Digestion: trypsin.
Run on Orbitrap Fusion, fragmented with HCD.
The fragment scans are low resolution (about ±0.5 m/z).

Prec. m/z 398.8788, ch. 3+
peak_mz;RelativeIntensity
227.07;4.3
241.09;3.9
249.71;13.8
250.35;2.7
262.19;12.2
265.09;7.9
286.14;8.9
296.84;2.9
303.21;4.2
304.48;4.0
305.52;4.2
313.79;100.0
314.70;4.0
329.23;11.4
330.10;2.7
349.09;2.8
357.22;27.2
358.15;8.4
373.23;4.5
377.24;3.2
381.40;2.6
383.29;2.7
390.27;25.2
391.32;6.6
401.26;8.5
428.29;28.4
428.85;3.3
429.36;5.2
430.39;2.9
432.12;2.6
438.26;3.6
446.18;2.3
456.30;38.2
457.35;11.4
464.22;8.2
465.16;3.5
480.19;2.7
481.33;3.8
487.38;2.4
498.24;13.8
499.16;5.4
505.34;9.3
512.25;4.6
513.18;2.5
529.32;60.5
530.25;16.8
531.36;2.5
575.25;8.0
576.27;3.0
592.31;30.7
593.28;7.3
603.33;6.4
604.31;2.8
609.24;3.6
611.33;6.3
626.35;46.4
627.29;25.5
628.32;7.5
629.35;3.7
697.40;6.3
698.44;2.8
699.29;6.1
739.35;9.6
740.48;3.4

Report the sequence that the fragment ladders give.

With m/z 398.8788 and charge 3+, the precursor has a neutral mass of 1193.615 Da.

Take water plus a proton (19.018) as the start and read the y series from the C-terminus:
y2 303.21: +284.19 = tentatively F + H, or H + M(+15.99), or K/Q + R, order unknown
y3 390.27: +87.06 = S
y4 505.34: +115.07 = D
y5 592.31: +86.97 = S
y6 739.35: +147.04 = F
Last y ion to MH+: 455.27 = unidentified residues

The b-ion series, read from the N-terminus, with a start of 1.007 (one proton):
b2 286.14: +285.13 = tentatively E + R, or V + W, order unknown
b3 357.22: +71.08 = A
b4 456.30: +99.08 = V
b5 603.33: +147.03 = F

From these steps alone: [gap 285.13]AVFSDS[gap 284.19].

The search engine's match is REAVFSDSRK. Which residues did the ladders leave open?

The gap of 285.13 is RE, calculated 285.144.
The gap of 284.19 is RK, calculated 284.196.
The peptide's calculated mass is 1193.615 Da.

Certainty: high, 99%
Peak annotations:
286.14 → b2
303.21 → y2
329.23 → a3
357.22 → b3
358.15 → b3 isotope
390.27 → y3
391.32 → y3 isotope
428.29 → a4
456.30 → b4
457.35 → b4 isotope
505.34 → y4
592.31 → y5
593.28 → y5 isotope
603.33 → b5
604.31 → b5 isotope
739.35 → y6
740.48 → y6 isotope